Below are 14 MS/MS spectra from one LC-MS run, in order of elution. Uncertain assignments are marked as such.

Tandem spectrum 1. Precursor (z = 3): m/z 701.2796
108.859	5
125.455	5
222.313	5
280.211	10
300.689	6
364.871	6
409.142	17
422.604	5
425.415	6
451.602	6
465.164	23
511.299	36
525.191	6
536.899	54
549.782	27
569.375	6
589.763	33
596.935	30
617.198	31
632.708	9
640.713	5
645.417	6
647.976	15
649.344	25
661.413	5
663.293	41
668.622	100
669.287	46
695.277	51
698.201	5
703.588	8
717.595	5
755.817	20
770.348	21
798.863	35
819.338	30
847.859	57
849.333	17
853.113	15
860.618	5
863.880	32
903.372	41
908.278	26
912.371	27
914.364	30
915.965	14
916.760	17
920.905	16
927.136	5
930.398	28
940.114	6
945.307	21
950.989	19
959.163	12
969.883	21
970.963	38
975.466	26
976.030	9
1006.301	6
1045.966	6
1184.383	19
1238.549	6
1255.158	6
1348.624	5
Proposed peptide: YDEGSGGS[Phospho]GDEGRDEAHKR [35%]; YDEGS[Phospho]GGSGDEGRDEAHKR [20%]; something unlisted [45%]
Same sequence; the site is what is uncertain.
Observed mass: 2100.817 Da
Fragment ions, assuming the first: b4 465.164, parent-H3PO4 3+ 668.622, parent-H2O 3+ 695.277, y15-H3PO4 2+ 770.348, y16-H3PO4 2+ 798.863, y15 2+ 819.338, y16 2+ 847.859, y17-H2O 2+ 903.372, y17 2+ 912.371, y18-H3PO4 2+ 920.905, y18 2+ 969.883

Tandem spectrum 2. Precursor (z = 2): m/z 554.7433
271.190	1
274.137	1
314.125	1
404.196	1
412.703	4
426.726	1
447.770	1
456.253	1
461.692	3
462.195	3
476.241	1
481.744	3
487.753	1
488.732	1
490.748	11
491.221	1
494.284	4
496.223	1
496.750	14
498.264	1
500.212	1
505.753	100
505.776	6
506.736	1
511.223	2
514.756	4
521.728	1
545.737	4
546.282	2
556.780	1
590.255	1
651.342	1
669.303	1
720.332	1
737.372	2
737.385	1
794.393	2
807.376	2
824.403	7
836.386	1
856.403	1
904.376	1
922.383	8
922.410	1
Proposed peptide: SVSSSS[Phospho]YRR [45%]; SVSSS[Phospho]SYRR [35%]; SVSS[Phospho]SSYRR [15%]
Same sequence; the site is what is uncertain.
Observed mass: 1107.472 Da
Fragment ions, assuming the first: b3 274.137, y7-H3PO4 2+ 412.703, y7 2+ 461.692, y7 2+ isotope 462.195, y3 494.284, parent-H3PO4 2+ 505.753, y8 2+ 511.223, parent-H2O 2+ 545.737, y6-H3PO4 737.372, y7-H3PO4 824.403, b8-H3PO4 836.386, y7-H2O 904.376, y7 922.383

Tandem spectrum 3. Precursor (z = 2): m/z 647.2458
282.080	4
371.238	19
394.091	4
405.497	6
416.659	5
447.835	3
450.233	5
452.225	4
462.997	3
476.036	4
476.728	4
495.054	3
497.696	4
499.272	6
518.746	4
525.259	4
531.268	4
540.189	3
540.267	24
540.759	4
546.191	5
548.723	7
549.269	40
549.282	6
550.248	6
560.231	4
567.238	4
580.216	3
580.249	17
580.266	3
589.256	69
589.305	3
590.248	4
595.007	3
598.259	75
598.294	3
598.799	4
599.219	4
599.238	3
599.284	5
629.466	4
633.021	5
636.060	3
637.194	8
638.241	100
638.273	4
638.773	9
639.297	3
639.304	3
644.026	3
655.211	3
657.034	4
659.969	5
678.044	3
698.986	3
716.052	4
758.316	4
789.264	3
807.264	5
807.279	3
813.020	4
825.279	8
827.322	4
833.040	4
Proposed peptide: ES[Phospho]SRDTS[Phospho]PVR [55%]; ESS[Phospho]RDTS[Phospho]PVR [25%]; ES[Phospho]SRDT[Phospho]SPVR [5%]; something unlisted [15%]
Same sequence; the site is what is uncertain.
Observed mass: 1292.477 Da
Fragment ions, assuming the first: y3 371.238, y8-H3PO4 2+ 450.233, b4 540.189, parent-H3PO4 2+ 598.259, b5-H2O 637.194, parent-H2O 2+ 638.241, y5 639.297, b5 655.211, b7-H3PO4 825.279

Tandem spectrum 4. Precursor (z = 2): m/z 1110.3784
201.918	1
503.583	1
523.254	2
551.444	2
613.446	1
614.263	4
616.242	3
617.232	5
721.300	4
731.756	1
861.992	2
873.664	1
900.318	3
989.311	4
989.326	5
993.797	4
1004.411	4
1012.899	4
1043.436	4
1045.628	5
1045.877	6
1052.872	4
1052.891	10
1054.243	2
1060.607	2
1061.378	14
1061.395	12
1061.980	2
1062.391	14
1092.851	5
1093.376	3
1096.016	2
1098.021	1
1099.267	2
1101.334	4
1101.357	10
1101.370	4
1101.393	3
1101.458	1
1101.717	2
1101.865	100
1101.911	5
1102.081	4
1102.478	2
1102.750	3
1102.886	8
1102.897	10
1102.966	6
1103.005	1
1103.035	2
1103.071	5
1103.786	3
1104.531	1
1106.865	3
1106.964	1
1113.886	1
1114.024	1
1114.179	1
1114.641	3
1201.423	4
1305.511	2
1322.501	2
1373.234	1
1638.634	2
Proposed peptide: QNGSNDS[Phospho]DRY[Phospho]SDNEEDSK [30%]; QNGSNDS[Phospho]DRYS[Phospho]DNEEDSK [25%]; QNGS[Phospho]NDSDRYS[Phospho]DNEEDSK [10%]; QNGSNDSDRY[Phospho]S[Phospho]DNEEDSK [5%]; something unlisted [30%]
Same sequence; the site is what is uncertain.
Observed mass: 2218.742 Da
Fragment ions, assuming the first: b6 616.242, y6 721.300, y16 2+ 989.326, b16 2+ 993.797, parent-H3PO4 2+ 1061.378, parent-H2O 2+ 1101.370, parent-NH3 2+ 1101.865, y10 1322.501

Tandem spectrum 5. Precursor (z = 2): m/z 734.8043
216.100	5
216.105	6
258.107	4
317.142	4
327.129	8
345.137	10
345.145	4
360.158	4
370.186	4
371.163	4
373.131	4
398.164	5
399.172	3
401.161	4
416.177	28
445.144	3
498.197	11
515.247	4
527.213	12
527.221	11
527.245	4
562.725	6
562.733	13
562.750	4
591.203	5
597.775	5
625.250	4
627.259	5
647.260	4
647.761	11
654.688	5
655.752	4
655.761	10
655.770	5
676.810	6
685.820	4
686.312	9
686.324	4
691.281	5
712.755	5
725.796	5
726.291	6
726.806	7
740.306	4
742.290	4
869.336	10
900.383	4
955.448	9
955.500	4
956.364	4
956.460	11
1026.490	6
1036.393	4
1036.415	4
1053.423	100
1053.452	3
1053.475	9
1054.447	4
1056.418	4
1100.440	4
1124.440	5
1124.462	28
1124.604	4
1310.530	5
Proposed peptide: SAGEAPSENQS[Phospho]PSK [65%]; SAGEAPSENQSPS[Phospho]K [30%]
Same sequence; the site is what is uncertain.
Observed mass: 1467.594 Da
Fragment ions, assuming the first: b3 216.100, internal AGE 258.107, a4 317.142, b4-H2O 327.129, b4 345.137, b5-H2O 398.164, b5 416.177, y4 498.197, y9 2+ 527.213, y10 2+ 562.733, y11 2+ 627.259, y12-NH3 2+ 647.260, y12 2+ 655.770, parent-H3PO4 2+ 685.820, parent-H3PO4 2+ isotope 686.324, y13 2+ 691.281, parent-H2O 2+ 725.796, parent-NH3 2+ 726.291, y6 740.306, y7 869.336, y9-H3PO4 955.448, y8 956.364, y10-H3PO4 1026.490, y9-NH3 1036.393, y9 1053.423, y10 1124.462, y12 1310.530

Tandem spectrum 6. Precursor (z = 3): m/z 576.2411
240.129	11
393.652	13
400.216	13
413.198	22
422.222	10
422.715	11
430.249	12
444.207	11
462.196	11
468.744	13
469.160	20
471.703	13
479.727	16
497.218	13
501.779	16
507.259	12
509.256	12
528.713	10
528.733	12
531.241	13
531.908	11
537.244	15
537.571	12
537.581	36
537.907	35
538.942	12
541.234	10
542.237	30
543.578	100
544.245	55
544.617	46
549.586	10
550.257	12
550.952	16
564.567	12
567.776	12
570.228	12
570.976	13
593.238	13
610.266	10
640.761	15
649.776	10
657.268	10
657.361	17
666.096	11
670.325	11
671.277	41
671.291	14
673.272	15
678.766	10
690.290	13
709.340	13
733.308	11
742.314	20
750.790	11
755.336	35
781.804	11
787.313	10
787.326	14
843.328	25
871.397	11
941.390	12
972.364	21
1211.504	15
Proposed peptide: FRY[Phospho]KEHEDGYM[Oxidation]R [90%]
Chemical formula: C72H104N21O25PS; Observed mass: 1725.701 Da
Fragment ions: y6 2+ 393.652, y7 2+ 462.196, y4 542.237, parent-H3PO4 3+ 543.578, parent-H2O 3+ 570.228, b8 2+ 593.238, y5 657.268, y11-NH3 2+ 781.804, b5-NH3 787.313, b6 941.390

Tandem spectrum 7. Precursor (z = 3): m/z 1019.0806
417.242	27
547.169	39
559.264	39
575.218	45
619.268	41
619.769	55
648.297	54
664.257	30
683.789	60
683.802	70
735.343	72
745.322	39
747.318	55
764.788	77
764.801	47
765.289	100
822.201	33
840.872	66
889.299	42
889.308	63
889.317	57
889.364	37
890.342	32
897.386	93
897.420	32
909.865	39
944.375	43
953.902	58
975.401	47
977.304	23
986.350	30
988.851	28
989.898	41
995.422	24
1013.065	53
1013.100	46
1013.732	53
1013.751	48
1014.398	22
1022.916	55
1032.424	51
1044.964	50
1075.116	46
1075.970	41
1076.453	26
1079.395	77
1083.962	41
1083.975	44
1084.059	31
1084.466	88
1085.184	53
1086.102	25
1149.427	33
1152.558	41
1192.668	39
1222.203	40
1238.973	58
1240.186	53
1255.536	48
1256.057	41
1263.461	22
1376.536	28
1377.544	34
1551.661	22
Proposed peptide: QSSY[Phospho]SQQPYNNQGQQQNMESSGSQGGR [80%]; QSSYSQQPY[Phospho]NNQGQQQNMESSGSQGGR [5%]
Same sequence; the site is what is uncertain.
Observed mass: 3054.220 Da
Fragment ions, assuming the first: y12 2+ 619.268, y12 2+ isotope 619.769, y7 648.297, y8 735.343, y14 2+ 747.318, b7 889.308, y18 2+ 953.902, b8 986.350, y10 995.422, parent-H2O 3+ 1013.065, y20 2+ 1083.962, y20 2+ isotope 1084.466, b9 1149.427, y23 2+ 1255.536, b10 1263.461

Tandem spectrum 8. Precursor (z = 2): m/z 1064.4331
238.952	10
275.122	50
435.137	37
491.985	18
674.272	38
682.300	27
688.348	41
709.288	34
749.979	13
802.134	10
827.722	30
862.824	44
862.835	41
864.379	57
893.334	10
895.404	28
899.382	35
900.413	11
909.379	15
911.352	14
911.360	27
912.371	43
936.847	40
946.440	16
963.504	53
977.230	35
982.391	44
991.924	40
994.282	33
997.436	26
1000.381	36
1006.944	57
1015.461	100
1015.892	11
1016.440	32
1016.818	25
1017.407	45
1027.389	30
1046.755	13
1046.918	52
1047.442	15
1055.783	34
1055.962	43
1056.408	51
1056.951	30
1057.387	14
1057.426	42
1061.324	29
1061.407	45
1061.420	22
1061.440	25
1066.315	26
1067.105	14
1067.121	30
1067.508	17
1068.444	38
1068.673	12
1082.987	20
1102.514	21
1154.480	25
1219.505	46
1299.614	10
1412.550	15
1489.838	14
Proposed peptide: FSGISGC[Carbamidomethyl]SDGVSQEGS[Phospho]ASSTK [15%]; FSGISGC[Carbamidomethyl]SDGVSQEGSASS[Phospho]TK [15%]; FSGISGC[Carbamidomethyl]SDGVSQEGSAS[Phospho]STK [15%]; FSGISGC[Carbamidomethyl]SDGVSQEGSASST[Phospho]K [10%]; something unlisted [45%]
Same sequence; the site is what is uncertain.
Observed mass: 2126.852 Da
Fragment ions, assuming the first: b7 709.288, b9-H2O 893.334, b9 911.360, y20-NH3 2+ 982.391, parent-H3PO4 2+ 1015.461, y10 1061.420, b12 1154.480

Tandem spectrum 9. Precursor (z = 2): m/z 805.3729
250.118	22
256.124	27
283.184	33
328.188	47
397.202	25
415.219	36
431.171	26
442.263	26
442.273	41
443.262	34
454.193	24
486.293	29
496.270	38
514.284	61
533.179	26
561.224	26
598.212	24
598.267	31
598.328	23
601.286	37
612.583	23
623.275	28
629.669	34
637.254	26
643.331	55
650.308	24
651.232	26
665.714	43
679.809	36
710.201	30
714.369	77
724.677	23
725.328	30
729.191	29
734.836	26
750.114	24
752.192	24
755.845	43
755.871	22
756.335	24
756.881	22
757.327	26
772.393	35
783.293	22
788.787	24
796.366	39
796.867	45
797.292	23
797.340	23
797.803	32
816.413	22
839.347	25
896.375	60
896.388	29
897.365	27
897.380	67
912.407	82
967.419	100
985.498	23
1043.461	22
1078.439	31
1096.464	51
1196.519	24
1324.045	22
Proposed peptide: VLDSVEAGDTT[Phospho]PPTK [90%]; VLDSVEAGDT[Phospho]TPPTK [5%]
Same sequence; the site is what is uncertain.
Chemical formula: C65H109N16O29P; Observed mass: 1608.731 Da
Fragment ions, assuming the first: b3 328.188, b4-H2O 397.202, b4 415.219, y4 442.263, a5 486.293, b5-H2O 496.270, b5 514.284, y11 2+ 598.267, y5 623.275, b6 643.331, y13-H3PO4 2+ 650.308, b7 714.369, y14 2+ 755.845, parent-H2O 2+ 796.366, parent-NH3 2+ 796.867, y7 839.347, y8 896.375, y8 isotope 897.380, y9 967.419, y10-H2O 1078.439, y10 1096.464

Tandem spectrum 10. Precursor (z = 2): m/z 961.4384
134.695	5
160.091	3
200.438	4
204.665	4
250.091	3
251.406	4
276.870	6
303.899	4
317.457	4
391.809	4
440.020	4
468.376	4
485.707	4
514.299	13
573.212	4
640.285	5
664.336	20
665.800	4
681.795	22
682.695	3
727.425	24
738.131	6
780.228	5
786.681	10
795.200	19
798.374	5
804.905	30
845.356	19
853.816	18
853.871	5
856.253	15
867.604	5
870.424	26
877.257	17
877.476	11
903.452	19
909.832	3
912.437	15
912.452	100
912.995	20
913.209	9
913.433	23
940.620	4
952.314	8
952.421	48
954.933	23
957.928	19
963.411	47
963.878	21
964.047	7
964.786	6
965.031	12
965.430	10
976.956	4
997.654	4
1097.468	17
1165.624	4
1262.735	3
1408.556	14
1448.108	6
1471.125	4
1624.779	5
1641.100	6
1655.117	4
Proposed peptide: APSDSSLGTPS[Phospho]DGRPELR [20%]; APS[Phospho]DSSLGTPSDGRPELR [15%]; APSDSSLGT[Phospho]PSDGRPELR [10%]; APSDSS[Phospho]LGTPSDGRPELR [10%]; something unlisted [45%]
Same sequence; the site is what is uncertain.
Observed mass: 1920.862 Da
Fragment ions, assuming the first: y4 514.299, b7-H2O 640.285, y6 727.425, b9-H2O 798.374, parent-H3PO4 2+ 912.452, b10 913.433, parent-H2O 2+ 952.421, b12-H3PO4 1097.468, b14 1408.556

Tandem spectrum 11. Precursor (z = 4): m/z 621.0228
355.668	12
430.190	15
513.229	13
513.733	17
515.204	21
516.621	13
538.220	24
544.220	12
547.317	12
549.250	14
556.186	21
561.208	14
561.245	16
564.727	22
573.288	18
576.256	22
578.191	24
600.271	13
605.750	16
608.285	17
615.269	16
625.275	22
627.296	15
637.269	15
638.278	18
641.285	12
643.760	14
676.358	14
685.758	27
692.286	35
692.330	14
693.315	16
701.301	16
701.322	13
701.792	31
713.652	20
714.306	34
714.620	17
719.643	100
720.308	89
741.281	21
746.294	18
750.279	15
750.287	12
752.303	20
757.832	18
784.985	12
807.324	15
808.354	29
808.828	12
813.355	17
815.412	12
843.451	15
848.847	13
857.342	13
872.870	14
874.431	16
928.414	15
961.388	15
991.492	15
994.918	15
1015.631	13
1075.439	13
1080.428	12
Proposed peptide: LLPEGEETLESDDEKDEHTS[Phospho]K [40%]; LLPEGEETLES[Phospho]DDEKDEHTSK [25%]; LLPEGEETLESDDEKDEHT[Phospho]SK [20%]
Same sequence; the site is what is uncertain.
Observed mass: 2480.062 Da
Fragment ions, assuming the first: y13 3+ 538.220, y11 2+ 685.758, y12-H3PO4 2+ 701.301, y12-H2O 2+ 741.281, y12 2+ 750.279, y19 3+ 752.303, y13-H3PO4 2+ 757.832, y14-H3PO4 2+ 808.354, y14 2+ 857.342, y15-H3PO4 2+ 872.870

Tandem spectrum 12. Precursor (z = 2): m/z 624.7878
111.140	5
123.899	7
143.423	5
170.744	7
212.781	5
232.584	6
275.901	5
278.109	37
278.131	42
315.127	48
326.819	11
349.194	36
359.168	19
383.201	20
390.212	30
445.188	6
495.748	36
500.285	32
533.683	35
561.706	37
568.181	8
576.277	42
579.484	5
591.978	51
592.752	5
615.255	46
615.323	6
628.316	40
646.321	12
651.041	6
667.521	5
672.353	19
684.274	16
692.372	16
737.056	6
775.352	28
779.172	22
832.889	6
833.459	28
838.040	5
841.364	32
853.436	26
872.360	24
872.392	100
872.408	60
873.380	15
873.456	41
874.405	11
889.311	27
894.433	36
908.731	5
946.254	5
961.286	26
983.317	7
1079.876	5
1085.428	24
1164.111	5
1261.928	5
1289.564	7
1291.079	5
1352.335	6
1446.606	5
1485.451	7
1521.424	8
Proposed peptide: YNVPNSAIY[Phospho]K [90%]
Chemical formula: C54H82N13O19P; Observed mass: 1247.561 Da
Fragment ions: b2 278.109, a3 349.194, b3-H2O 359.168, y6 775.352, y7 872.392, b9-NH3 1085.428

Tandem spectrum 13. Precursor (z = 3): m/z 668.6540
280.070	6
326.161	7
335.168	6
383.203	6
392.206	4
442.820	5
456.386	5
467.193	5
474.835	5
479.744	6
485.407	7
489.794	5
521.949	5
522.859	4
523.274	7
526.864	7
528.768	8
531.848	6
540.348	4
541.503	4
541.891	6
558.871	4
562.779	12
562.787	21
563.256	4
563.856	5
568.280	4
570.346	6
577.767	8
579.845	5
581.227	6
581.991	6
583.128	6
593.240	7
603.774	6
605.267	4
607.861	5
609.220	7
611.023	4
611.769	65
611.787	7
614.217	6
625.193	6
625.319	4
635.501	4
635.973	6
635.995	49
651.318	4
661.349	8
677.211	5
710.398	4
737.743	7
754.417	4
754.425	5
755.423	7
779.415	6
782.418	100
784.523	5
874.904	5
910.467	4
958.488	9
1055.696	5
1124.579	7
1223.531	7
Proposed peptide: DRAPQTLPS[Phospho]PEADALAGSK [90%]
Chemical formula: C81H135N24O33P; Observed mass: 2002.940 Da
Fragment ions: b6-H2O 2+ 326.161, b6 2+ 335.168, y10 2+ 479.744, b10-H3PO4 2+ 523.274, y12-H3PO4 2+ 562.787, b10-H2O 2+ 563.256, b5 568.280, y12 2+ 611.769, parent-H3PO4 3+ 635.995, b6-H2O 651.318, y7 661.349, internal PS[Phospho]PEAD 677.211, a7 754.417, b7 782.418, y10 958.488

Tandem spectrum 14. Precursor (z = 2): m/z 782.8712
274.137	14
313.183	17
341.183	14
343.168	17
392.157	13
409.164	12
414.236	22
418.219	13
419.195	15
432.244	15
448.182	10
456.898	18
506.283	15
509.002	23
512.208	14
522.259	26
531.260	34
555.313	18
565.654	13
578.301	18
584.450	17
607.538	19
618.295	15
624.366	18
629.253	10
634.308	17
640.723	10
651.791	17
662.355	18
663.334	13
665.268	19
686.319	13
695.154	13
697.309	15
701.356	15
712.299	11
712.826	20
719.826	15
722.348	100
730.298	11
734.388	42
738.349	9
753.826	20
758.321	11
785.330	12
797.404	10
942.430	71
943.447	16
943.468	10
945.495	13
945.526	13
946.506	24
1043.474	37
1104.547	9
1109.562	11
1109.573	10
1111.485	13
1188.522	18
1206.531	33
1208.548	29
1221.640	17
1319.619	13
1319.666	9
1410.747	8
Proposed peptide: GSTIYTGYPLS[Phospho]PTK [65%]; GSTIYTGYPLSPT[Phospho]K [25%]
Same sequence; the site is what is uncertain.
Observed mass: 1563.728 Da
Fragment ions, assuming the first: b4-H2O 341.183, y4-H3PO4 414.236, y4 512.208, b5 522.259, y6-H3PO4 624.366, y11-NH3 2+ 651.791, y6 722.348, y8 942.430, y9-H3PO4 945.495, y9 1043.474, y10-H2O 1188.522, y10 1206.531, y11-H3PO4 1221.640, y11 1319.619

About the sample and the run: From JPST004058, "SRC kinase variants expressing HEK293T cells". In terms of species, the sample is from Homo sapiens. Sample conditions: strain: HEK293T; material: cell lysate; extract: TiO2 phosphopeptide enrichment. Protease: trypsin.